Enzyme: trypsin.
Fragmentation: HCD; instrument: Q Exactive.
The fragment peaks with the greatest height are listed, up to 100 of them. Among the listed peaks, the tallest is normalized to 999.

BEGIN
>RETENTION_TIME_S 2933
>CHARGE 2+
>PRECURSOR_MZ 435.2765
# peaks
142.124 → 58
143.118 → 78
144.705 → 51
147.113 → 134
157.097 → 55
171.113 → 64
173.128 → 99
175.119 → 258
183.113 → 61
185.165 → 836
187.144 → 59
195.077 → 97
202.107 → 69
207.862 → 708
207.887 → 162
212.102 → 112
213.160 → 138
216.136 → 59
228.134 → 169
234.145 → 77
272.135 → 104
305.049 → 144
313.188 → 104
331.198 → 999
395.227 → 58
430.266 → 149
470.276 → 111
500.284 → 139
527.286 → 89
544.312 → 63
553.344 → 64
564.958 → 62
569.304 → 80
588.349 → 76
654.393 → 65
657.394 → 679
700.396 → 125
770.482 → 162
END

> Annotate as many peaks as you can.
147.113 = y_1 +K | 234.145 = y_2 +S | 331.198 = y_3 +P | 430.266 = y_4 +V | 544.312 = y_5 +N | 657.394 = y_6 +L | 770.482 = y_7 +I | 213.160 = b_2 +VI | 216.136 = y_2-H2O | 313.188 = y_3-H2O | 527.286 = y_5-NH3 | 185.165 = a_2 | 228.134 = internal LN

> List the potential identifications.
{"VILNVPSK": "99%"}